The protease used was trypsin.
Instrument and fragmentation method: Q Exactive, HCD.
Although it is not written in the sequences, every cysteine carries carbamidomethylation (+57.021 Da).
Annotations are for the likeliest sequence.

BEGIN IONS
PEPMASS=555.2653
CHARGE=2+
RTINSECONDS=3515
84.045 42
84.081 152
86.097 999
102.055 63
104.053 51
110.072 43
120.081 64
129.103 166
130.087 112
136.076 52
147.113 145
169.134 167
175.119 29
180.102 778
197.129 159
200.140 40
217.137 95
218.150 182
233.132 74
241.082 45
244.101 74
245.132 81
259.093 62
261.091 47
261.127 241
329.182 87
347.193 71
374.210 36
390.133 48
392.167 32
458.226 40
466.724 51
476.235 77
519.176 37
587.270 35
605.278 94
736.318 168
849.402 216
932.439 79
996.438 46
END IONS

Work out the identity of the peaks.
84.045 [Imm-E-H2O], 84.081 [Imm-K-NH3], 86.097 [Imm-L/I], 102.055 [Imm-E], 104.053 [Imm-M], 129.103 [y1-H2O+], 130.087 [y1-NH3+], 147.113 [y1+], 197.129 [b2-CH4SO+], 200.140 [y2-H2O+], 217.137 [internal LM-CO], 218.150 [y2+], 233.132 [a2+], 241.082 [internal EE-H2O], 245.132 [internal LM], 259.093 [internal EE], 261.091 [internal ME], 261.127 [b2+], 329.182 [y3-H2O+], 347.193 [y3+], 374.210 [b3+], 390.133 [internal MEE], 392.167 [internal M(+15.99)LM], 458.226 [y4-H2O+], 476.235 [y4+], 519.176 [internal MEEE], 587.270 [y5-H2O+], 605.278 [y5+], 736.318 [y6+], 849.402 [y7+], 932.439 [y8-CH4SO+], 996.438 [y8+]

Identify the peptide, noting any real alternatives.
1) IM(+15.99)LMEEEAK | 99%

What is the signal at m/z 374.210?
m/z 374.210: b3+, the first 3 residues (IML), charge 1+.